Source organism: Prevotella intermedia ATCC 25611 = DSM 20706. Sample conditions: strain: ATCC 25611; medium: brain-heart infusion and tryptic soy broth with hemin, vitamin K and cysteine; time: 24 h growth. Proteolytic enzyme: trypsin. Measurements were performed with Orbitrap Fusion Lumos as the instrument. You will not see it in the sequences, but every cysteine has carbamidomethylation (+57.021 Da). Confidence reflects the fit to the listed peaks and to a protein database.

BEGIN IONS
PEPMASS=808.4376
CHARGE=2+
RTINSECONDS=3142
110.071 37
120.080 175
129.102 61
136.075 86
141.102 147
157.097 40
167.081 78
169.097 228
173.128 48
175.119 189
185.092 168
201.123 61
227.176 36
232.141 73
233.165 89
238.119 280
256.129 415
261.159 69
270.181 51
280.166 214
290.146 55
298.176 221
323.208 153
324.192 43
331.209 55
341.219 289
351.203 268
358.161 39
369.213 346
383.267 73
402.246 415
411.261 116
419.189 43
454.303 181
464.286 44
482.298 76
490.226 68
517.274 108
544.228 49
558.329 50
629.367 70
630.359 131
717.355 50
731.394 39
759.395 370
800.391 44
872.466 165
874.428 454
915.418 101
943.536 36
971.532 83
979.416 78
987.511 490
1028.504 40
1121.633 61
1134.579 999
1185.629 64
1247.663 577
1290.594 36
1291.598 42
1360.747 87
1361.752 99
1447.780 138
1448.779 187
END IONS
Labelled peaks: 175.119 -> y1 +R, 232.141 -> y2 +G, 331.209 -> y3 +V, 402.246 -> y4 +A, 517.274 -> y5 +D, 630.359 -> y6 +I, 759.395 -> y7 +E, 874.428 -> y8 +D, 987.511 -> y9 +I, 1134.579 -> y10 +F, 1247.663 -> y11 +I, 1360.747 -> y12 +I, 1447.780 -> y13 +S, 169.097 -> b2 +AP, 256.129 -> b3 +S, 369.213 -> b4 +I, 482.298 -> b5 +I, 629.367 -> b6 +F, 238.119 -> b3-H2O, 351.203 -> b4-H2O, 464.286 -> b5-H2O, 141.102 -> a2, 341.219 -> a4, 454.303 -> a5, 129.102 -> int(VG-CO), 157.097 -> int(VG), 167.081 -> int(PS-H2O), 173.128 -> int(SI-CO), 185.092 -> int(PS), 201.123 -> int(SI), 227.176 -> int(II), 233.165 -> int(IF-CO), 261.159 -> int(IF), 280.166 -> int(PSI-H2O), 298.176 -> int(PSI), 358.161 -> int(IDE), 411.261 -> int(PSII), 558.329 -> int(PSIIF), 120.080 -> Imm-F, 1361.752 -> y12 M+1, 1448.779 -> y13 M+1
Proposed peptide: APSIIFIDEIDAVGR (very strong, 99%)
Mods: none; Formula: C73H118N18O23; Monoisotopic mass: 1614.8617 Da; Precursor mass error: -0.7 ppm; Share of listed intensity explained: 85%; Bonds covered: 13 of 14; Order not fixed by the main ion series: A1-P2